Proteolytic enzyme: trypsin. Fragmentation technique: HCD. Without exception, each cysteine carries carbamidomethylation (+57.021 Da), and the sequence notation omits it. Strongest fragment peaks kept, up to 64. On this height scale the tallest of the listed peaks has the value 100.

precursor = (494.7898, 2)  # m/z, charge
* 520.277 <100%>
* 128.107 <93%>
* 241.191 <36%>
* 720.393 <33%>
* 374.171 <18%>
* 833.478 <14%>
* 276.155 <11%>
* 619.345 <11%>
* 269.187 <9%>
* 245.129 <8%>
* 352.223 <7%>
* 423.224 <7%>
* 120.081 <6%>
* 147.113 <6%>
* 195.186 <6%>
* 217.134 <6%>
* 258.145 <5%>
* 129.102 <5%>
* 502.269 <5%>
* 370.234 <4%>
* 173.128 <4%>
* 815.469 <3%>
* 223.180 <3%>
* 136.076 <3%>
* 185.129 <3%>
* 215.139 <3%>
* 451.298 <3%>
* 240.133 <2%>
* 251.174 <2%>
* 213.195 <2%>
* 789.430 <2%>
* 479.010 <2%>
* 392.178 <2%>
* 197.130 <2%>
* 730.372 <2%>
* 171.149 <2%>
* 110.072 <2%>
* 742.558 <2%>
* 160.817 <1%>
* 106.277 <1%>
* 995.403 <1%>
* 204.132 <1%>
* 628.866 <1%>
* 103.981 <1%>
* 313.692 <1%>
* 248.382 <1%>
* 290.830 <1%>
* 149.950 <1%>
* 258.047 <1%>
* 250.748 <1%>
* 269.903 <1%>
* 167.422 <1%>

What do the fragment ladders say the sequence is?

The precursor ion (m/z 494.7898, charge 2+) has a neutral mass of 987.565 Da.

From a start of water plus a proton (19.018), the y ions read from the C-terminal end:
y1 147.113: +128.095 = K
y2 276.155: +129.042 = E
y3 423.224: +147.069 = F
y4 520.277: +97.053 = P
y5 619.345: +99.068 = V
y6 720.393: +101.048 = T
y7 833.478: +113.085 = L/I
Step from the last y ion to MH+: 155.09 = L/I with the terminal +42.01

b series read N-terminus first; origin at a proton (1.007):
b? 269.187: +268.180 = unidentified residues
b? 370.234: +101.047 = T

For the matched peptide, (+42.01)-LLTVPFEK, the calculated mass is 987.564 Da. The mass differences alone cannot distinguish L from I.

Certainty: almost certain, 99%
Ion assignments:
120.081 → imm. F
128.107 → a1+
129.102 → y1-H2O+
147.113 → y1+
197.130 → internal VP
215.139 → internal LT
217.134 → internal PF-CO
241.191 → a2+
245.129 → internal PF
251.174 → b2-H2O+
258.145 → y2-H2O+
269.187 → b2+
276.155 → y2+
352.223 → b3-H2O+
370.234 → b3+
374.171 → internal PFE
423.224 → y3+
502.269 → y4-H2O+
520.277 → y4+
619.345 → y5+
720.393 → y6+
815.469 → y7-H2O+
833.478 → y7+